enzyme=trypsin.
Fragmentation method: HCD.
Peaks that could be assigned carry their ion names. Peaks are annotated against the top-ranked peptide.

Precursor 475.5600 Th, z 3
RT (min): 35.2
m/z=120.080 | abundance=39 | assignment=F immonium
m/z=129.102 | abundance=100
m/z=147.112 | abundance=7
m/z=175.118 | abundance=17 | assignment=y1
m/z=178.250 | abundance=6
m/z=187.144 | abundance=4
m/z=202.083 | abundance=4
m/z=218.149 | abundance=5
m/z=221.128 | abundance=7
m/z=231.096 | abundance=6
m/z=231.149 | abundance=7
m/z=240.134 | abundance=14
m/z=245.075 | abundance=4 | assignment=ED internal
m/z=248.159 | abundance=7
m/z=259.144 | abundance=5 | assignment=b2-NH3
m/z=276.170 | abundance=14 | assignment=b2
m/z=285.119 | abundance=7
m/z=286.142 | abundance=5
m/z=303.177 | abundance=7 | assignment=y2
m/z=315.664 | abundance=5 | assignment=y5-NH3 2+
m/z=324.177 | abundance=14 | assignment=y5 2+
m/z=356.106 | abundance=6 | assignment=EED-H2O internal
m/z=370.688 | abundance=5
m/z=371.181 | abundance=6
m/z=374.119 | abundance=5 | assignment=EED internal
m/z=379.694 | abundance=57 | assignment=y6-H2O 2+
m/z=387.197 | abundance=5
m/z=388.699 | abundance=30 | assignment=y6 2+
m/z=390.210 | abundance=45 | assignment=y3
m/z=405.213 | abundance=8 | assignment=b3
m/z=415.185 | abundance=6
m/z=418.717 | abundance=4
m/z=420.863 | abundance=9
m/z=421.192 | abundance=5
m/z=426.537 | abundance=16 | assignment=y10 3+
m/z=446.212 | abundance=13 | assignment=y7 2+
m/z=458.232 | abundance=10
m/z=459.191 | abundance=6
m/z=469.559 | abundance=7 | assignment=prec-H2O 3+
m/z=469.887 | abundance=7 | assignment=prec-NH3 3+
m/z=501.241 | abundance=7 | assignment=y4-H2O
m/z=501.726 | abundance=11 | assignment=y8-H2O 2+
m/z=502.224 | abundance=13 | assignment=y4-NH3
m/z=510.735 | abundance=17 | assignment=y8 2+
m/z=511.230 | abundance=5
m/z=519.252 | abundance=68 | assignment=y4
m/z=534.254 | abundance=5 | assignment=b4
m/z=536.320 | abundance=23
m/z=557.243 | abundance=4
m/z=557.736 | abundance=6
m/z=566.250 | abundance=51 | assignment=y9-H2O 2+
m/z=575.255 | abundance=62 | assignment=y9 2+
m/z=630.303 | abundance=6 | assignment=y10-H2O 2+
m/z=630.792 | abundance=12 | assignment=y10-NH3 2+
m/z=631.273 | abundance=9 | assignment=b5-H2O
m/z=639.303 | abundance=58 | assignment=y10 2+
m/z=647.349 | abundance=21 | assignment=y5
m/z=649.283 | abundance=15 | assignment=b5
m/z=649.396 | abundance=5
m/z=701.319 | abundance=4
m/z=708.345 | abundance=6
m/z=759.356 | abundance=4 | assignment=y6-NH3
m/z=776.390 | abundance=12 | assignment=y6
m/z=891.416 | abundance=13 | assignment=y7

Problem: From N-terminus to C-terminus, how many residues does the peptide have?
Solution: Residue count: 11.

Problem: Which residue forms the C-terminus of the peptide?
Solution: Arginine (R).

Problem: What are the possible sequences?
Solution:
1. FKEEDEKESQR (high)